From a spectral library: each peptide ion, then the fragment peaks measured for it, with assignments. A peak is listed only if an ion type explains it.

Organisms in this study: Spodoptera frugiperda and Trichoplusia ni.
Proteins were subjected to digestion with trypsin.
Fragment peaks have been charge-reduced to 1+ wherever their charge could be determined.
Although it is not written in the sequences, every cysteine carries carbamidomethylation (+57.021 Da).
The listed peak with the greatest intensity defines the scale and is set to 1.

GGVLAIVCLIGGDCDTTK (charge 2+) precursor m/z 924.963
129.102 = 0.16 [y1-H2O]
130.087 = 0.08 [y1-NH3]
133.043 = 0.08 [imm C(cam)]
147.113 = 0.17 [y1]
157.133 = 0.06 [internal LA-CO]
185.128 = 0.14 [internal LA]
186.123 = 0.07 [a3]
199.181 = 0.07 [internal LI-CO]
214.119 = 0.43 [b3]
227.175 = 0.07 [internal LI]
248.160 = 0.12 [y2]
274.122 = 0.08 [internal CL]
299.209 = 0.15 [a4]
327.202 = 0.23 [b4]
341.218 = 0.12 [internal GVLA]
349.208 = 0.19 [y3]
370.244 = 0.48 [a5]
373.191 = 0.16 [internal IVC]
387.207 = 0.07 [internal CLI]
398.239 = 0.80 [b5]
464.236 = 0.08 [y4]
483.330 = 0.16 [a6]
486.276 = 0.06 [internal IVCL]
511.324 = 0.23 [b6]
624.265 = 0.36 [y5]
739.288 = 0.08 [y6]
796.313 = 0.28 [y7]
835.322 = 0.07 [y8-H2O]
853.334 = 1.00 [y8]
966.417 = 0.42 [y9]
1079.505 = 0.21 [y10]
1222.506 = 0.07 [y11-NH3]
1239.534 = 0.50 [y11]
1338.603 = 0.51 [y12]
1451.682 = 0.16 [y13]
Probability: 99%

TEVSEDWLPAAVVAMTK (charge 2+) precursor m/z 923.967
129.102 = 0.12 [y1-H2O]
130.087 = 0.08 [y1-NH3]
147.113 = 0.14 [y1]
159.092 = 0.10 [imm W]
203.103 = 0.30 [a2]
213.087 = 0.26 [b2-H2O]
231.098 = 1.00 [b2]
240.134 = 0.18 [internal PAA]
248.161 = 0.09 [y2]
330.166 = 0.16 [b3]
332.111 = 0.22 [internal SED]
339.203 = 0.27 [internal PAAV]
379.201 = 0.09 [y3]
415.196 = 0.07 [internal DWL]
431.179 = 0.10 [internal VSED]
438.273 = 0.18 [internal PAAVV]
450.238 = 0.25 [y4]
509.310 = 0.25 [internal PAAVVA]
549.308 = 0.19 [y5]
887.502 = 0.89 [y9]
1000.586 = 0.12 [y10]
1186.660 = 0.10 [y11]
1301.700 = 0.08 [y12]
Probability: 99%

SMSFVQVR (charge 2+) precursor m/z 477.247
120.081 = 0.61 [imm F]
158.092 = 0.12 [y1-NH3]
175.119 = 0.54 [y1]
191.085 = 0.68 [a2]
219.080 = 0.20 [b2]
274.187 = 0.06 [y2]
288.102 = 0.07 [b3-H2O]
334.177 = 0.06 [internal SFV]
359.204 = 0.06 [y6-H2O^2]
385.220 = 0.05 [y3-NH3]
402.246 = 0.15 [y3]
501.315 = 0.32 [y4]
648.383 = 0.23 [y5]
735.415 = 1.00 [y6]
Probability: 99%

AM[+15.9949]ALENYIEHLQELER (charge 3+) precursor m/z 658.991
110.072 = 0.30 [imm H]
136.076 = 0.30 [imm Y]
155.081 = 0.44 [b2-CH4SO]
157.133 = 0.26 [internal AL-CO]
175.119 = 0.38 [y1]
185.128 = 0.22 [internal AL]
191.084 = 0.11 [a2]
215.139 = 0.08 [internal LE-CO]
219.080 = 0.93 [b2]
226.083 = 0.09 [internal EN-H2O]
226.118 = 0.13 [b3-CH4SO]
243.134 = 0.12 [internal LE]
244.093 = 0.23 [internal EN]
250.119 = 0.19 [internal NY-CO]
267.109 = 0.07 [internal EH]
278.113 = 0.14 [internal NY]
290.116 = 0.55 [b3]
304.162 = 0.09 [y2]
314.173 = 0.05 [internal ALE]
357.175 = 0.12 [internal LEN]
380.193 = 0.06 [internal IEH]
391.197 = 0.07 [internal NYI]
407.155 = 0.14 [internal ENY]
417.245 = 0.18 [y3]
428.214 = 0.06 [internal ALEN]
520.237 = 0.07 [internal LENY]
546.291 = 0.15 [y4]
657.319 = 0.08 [y5-NH3]
674.347 = 0.44 [y5]
745.349 = 0.06 [b7-CH4SO]
786.884 = 0.13 [y12^2]
787.429 = 0.58 [y6]
834.429 = 0.07 [y13-H2O^2]
924.488 = 1.00 [y7]
1035.518 = 0.21 [y8-H2O]
1053.532 = 0.99 [y8]
1166.616 = 0.56 [y9]
1311.662 = 0.07 [y10-H2O]
1329.680 = 0.28 [y10]
1426.694 = 0.08 [y11-NH3]
1443.719 = 0.34 [y11]
1554.748 = 0.23 [y12-H2O]
1685.846 = 0.16 [y13]
1739.860 = 0.06 [y14-NH3]
1756.881 = 0.19 [y14]
Probability: 99%

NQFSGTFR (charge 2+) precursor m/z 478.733
120.081 = 0.46 [imm F]
158.092 = 0.10 [y1-NH3]
175.119 = 0.38 [y1]
226.082 = 0.37 [b2-NH3]
243.109 = 0.33 [b2]
305.158 = 0.09 [y2-NH3]
322.187 = 0.11 [y2]
390.177 = 0.06 [b3]
423.236 = 0.07 [y3]
549.278 = 0.08 [y5-H2O]
567.290 = 1.00 [y5]
697.334 = 0.06 [y6-NH3]
714.356 = 0.97 [y6]
824.406 = 0.12 [y7-H2O]
825.389 = 0.08 [y7-NH3]
Probability: 99%

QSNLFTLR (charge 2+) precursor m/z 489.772
120.081 = 1.00 [imm F]
158.092 = 0.06 [y1-NH3]
175.119 = 0.37 [y1]
187.144 = 0.08 [internal TL-CO]
188.103 = 0.05 [a2]
198.087 = 0.11 [b2-H2O]
199.071 = 0.09 [b2-NH3]
200.139 = 0.11 [internal NL-CO]
215.139 = 0.06 [internal TL]
216.098 = 0.05 [b2]
228.134 = 0.07 [internal NL]
271.175 = 0.09 [y2-NH3]
288.203 = 0.09 [y2]
312.129 = 0.06 [b3-H2O]
313.114 = 0.22 [b3-NH3]
372.225 = 0.03 [y3-NH3]
389.250 = 0.31 [y3]
425.214 = 0.03 [b4-H2O]
426.197 = 0.04 [b4-NH3]
519.292 = 0.05 [y4-NH3]
536.320 = 0.46 [y4]
649.403 = 0.13 [y5]
746.421 = 0.04 [y6-NH3]
763.445 = 0.21 [y6]
832.464 = 0.03 [y7-H2O]
850.478 = 0.13 [y7]
Probability: 99%